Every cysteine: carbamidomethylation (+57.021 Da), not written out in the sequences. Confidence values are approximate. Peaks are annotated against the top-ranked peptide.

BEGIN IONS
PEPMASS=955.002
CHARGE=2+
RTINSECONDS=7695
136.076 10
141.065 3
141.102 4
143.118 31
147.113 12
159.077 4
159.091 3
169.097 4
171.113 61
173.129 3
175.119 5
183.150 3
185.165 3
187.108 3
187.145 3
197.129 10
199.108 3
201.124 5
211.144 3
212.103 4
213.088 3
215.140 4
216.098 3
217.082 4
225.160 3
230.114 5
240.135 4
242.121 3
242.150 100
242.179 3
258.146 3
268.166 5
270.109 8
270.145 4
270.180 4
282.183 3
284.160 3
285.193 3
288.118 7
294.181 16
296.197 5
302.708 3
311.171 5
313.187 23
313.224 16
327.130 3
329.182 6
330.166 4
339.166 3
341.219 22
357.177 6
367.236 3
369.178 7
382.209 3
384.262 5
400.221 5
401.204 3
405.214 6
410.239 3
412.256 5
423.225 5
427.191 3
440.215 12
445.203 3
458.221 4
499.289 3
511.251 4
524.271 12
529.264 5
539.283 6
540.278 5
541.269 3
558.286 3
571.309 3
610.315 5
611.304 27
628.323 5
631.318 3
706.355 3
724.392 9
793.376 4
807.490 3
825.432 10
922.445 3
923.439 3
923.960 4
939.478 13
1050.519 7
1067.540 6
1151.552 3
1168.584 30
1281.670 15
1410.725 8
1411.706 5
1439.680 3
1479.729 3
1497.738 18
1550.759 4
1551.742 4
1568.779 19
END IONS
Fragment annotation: 147.113 [y1 +K]; 294.181 [y2 +F]; 423.225 [y3 +E]; 524.271 [y4 +T]; 611.304 [y5 +S]; 724.392 [y6 +L]; 825.432 [y7 +T]; 939.478 [y8 +N]; 1067.540 [y9 +Q]; 1168.584 [y10 +T]; 1281.670 [y11 +I]; 1497.738 [y13 +SE]; 1568.779 [y14 +A]; 171.113 [b2 +AV]; 242.150 [b3 +A]; 341.219 [b4 +V]; 412.256 [b5 +A]; 499.289 [b6 +S]; 405.214 [y3-H2O]; 922.445 [y8-NH3]; 1050.519 [y9-NH3]; 1151.552 [y10-NH3]; 1479.729 [y13-H2O]; 1550.759 [y14-H2O]; 1551.742 [y14-NH3]; 610.315 [b7-H2O]; 143.118 [a2]; 313.224 [a4]; 384.262 [a5]; 141.065 [int AS-H2O]; 159.077 [int AS]; 173.129 [int LS-CO]; 187.145 [int IT-CO]; 197.129 [int IT-H2O]; 201.124 [int LS]; 212.103 [int TQ-H2O]; 215.140 [int IT]; 216.098 [int NT]; 217.082 [int SE]; 230.114 [int TQ]; 240.135 [int VAS-H2O]; 258.146 [int VAS]; 270.109 [int ASE-H2O]; 270.180 [int VAV]; 288.118 [int ASE]; 311.171 [int NTL-H2O]; 329.182 [int NTL]; 330.166 [int SEI]; 401.204 [int ASEI]; 445.203 [int TQNT]
Proposed peptide: AVAVASEITQNTLSTEFK [99%]
Calculated monoisotopic mass: 1907.9840 Da; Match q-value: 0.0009; Protein: Protein F37C4.5 (CELE_ZK1055.7, O76449); Protein's organism: Caenorhabditis elegans; Neutral mass: 1907.989 Da; Peptide ends: one end was not made by the enzyme; Residues whose order the peaks leave open: A1-V2

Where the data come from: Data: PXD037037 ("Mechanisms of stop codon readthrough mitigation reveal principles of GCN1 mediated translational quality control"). Species listed for the study: Caenorhabditis elegans and Homo sapiens. The proteins had been digested by trypsin. The peptide ions were fragmented by HCD; the mass spectrometer was Q Exactive HF.